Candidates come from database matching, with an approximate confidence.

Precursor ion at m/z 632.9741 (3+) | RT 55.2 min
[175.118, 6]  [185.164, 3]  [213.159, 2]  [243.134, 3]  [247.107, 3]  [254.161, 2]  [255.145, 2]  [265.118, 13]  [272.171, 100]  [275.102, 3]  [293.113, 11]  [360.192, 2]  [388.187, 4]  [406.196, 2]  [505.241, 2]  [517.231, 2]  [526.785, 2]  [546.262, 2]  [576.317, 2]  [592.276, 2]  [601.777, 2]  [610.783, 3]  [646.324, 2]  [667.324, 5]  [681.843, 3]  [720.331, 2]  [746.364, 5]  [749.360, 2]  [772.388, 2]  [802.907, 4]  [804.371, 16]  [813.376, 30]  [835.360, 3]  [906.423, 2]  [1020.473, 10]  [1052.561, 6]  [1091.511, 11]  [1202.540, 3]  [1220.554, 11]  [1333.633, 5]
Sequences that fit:
  EYIEAGKDQSGKGFDPR	confident, 99%
Mods: none
Calculated mass: 1895.9014 Da
Share of listed intensity explained: 72%
Bonds covered: 8 of 16
Species: Enterocloster hominis
Residues whose order the peaks leave open: E1-Y2, G6-D8, Q9-G11, K12-D15
Explained peaks: {"y1": 175.118, "int. IE": 243.134, "y2-H2O": 254.161, "y2-NH3": 255.145, "a2": 265.118, "y2": 272.171, "b2-H2O": 275.102, "b2": 293.113, "y6 2+": 360.192, "b3-H2O": 388.187, "b3": 406.196, "b4-H2O": 517.231, "y12 2+": 646.324, "y13 2+": 681.843, "y14 2+": 746.364, "y15 2+": 802.907, "b15-H2O 2+": 804.371, "b15 2+": 813.376, "b8": 906.423}

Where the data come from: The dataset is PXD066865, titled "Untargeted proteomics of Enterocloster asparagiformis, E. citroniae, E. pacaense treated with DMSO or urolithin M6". The sample: material: cell lysate; treatment: vehicle (DMSO); time: 4 h. Digest: trypsin. Instrument: Orbitrap Fusion.